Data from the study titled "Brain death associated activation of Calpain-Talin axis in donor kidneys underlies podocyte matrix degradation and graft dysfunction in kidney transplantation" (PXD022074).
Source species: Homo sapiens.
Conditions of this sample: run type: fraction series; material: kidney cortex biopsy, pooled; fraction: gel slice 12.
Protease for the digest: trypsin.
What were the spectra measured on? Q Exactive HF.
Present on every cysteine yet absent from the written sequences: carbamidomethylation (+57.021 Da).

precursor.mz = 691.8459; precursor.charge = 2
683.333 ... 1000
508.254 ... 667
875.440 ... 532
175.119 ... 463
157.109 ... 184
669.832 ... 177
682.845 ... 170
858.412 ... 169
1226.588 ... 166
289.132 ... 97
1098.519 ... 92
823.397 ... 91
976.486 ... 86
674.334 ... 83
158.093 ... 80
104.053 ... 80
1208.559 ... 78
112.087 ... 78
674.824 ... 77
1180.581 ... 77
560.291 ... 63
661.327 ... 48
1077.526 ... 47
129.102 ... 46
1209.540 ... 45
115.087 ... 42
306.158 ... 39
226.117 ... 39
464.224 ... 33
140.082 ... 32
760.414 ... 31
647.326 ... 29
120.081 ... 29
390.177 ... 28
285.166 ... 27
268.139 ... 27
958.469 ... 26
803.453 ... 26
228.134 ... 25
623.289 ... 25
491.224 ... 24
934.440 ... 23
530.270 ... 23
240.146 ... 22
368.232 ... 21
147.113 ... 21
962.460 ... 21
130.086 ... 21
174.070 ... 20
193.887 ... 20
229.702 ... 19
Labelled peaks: 175.119 [y_1]; 306.158 [y_2]; 508.254 [y_4]; 623.289 [y_5]; 823.397 [y_7]; 1098.519 [y_9]; 1226.588 [y_10]; 285.166 [b_2]; 560.291 [b_4]; 647.326 [b_5]; 760.414 [b_6]; 875.440 [b_7]; 976.486 [b_8]; 1077.526 [b_9]; 1208.559 [b_10]; 157.109 [y_1-H2O]; 158.093 [y_1-NH3]; 289.132 [y_2-NH3]; 390.177 [y_3-NH3]; 491.224 [y_4-NH3]; 934.440 [y_8-NH3]; 1209.540 [y_10-NH3]; 268.139 [b_2-NH3]; 858.412 [b_7-NH3]; 958.469 [b_8-H2O]; 530.270 [b_9-H2O++]; 1180.581 [a_10]; 682.845 [parent-H2O++]; 683.333 [parent-NH3++]; 104.053 [imm M]; 112.087 [imm R-NH3]; 120.081 [imm F]
Proposed peptides:
#1 RQFQSLDTTMR (99%)
Formula: C57H95N19O19S; Monoisotopic mass: 1381.6772 Da; Precursor mass error: +0.0 ppm; Intensity explained: 85%; Bond coverage: 9 of 10; Source protein: Formimidoyltransferase-cyclodeaminase (FTCD, O95954); Organism: Homo sapiens; Precursor neutral mass: 1381.677 Da